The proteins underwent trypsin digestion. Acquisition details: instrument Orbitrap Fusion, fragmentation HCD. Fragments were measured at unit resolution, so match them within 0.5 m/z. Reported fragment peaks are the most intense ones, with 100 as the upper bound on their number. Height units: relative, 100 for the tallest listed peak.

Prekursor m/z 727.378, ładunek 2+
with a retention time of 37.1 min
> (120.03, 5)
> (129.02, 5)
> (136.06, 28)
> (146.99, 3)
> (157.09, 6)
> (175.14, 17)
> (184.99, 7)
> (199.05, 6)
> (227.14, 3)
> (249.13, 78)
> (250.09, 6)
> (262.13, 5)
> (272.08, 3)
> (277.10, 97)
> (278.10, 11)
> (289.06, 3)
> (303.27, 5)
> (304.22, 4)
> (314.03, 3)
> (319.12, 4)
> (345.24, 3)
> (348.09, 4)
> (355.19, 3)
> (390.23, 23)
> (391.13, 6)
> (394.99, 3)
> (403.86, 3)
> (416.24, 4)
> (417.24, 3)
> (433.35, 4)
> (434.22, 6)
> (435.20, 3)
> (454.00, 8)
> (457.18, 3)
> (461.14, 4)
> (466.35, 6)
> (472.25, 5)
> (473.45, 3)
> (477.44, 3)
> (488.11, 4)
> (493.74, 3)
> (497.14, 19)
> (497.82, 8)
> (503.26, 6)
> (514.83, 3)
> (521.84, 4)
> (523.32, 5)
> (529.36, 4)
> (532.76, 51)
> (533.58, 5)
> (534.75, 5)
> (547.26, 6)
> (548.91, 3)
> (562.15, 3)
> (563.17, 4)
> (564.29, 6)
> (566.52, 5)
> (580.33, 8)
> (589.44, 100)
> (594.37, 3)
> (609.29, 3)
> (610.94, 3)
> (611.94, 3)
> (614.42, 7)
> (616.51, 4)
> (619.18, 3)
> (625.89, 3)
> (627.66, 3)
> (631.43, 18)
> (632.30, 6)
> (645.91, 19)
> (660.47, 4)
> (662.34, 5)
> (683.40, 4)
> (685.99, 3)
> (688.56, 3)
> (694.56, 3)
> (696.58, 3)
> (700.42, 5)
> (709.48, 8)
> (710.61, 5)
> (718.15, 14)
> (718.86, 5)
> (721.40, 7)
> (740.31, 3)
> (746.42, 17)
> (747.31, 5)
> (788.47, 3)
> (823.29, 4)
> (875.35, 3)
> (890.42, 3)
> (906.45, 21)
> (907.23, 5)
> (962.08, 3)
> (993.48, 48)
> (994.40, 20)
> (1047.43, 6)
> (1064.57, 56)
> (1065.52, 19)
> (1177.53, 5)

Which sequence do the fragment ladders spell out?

The 2+ precursor at m/z 727.378 corresponds to a neutral mass of 1452.741 Da.

From the C-terminus, the y series, with water plus one proton (19.018) as its origin:
y1 175.14: +156.12 = R
y2 303.27: +128.13 = K/Q
y3 416.24: +112.97 = L/I
y4 503.26: +87.02 = S
y5 631.43: +128.17 = K/Q
y6 746.42: +114.99 = D
y7 906.45: +160.03 = C(+57.02)
y8 993.48: +87.03 = S
y9 1064.57: +71.09 = A
y10 1177.53: +112.96 = L/I
Subtracting the last y ion from MH+: 276.22 = possibly E + F, or E + M(+15.99), or L/I + Y (order not shown)

b series | from N-terminus | start H+ (1.007):
b2 277.10: +276.09 = possibly E + F, or E + M(+15.99), or L/I + Y (order not shown)
b3 390.23: +113.13 = L/I
b? 823.29: +433.06 = an unresolved gap

Partial sequence: {276.09}LASC[+57.0215]D(K/Q)SL(K/Q)R. L = Leu or Ile.

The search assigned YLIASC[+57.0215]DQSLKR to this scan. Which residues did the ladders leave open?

- YL: calculated 276.147, observed 276.09
Peptide mass: 1452.739 Da (calculated).

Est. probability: 99%
What each peak is:
589.44,y10(2+)
277.10,b2
249.13,a2
1064.57,y9
532.76,y9(2+)
993.48,y8
390.23,b3
906.45,y7
994.40,y8 iso1
497.14,y8(2+)
1065.52,y9 iso1
645.91,y11(2+)
631.43,y5
175.14,y1
746.42,y6
718.15,prec-18(2+)
157.09,y1-18
632.30,y5 iso1
391.13,b3 iso1
503.26,y4
303.27,y2
1177.53,y10
747.31,y6 iso1
433.35,a4
823.29,b7
416.24,y3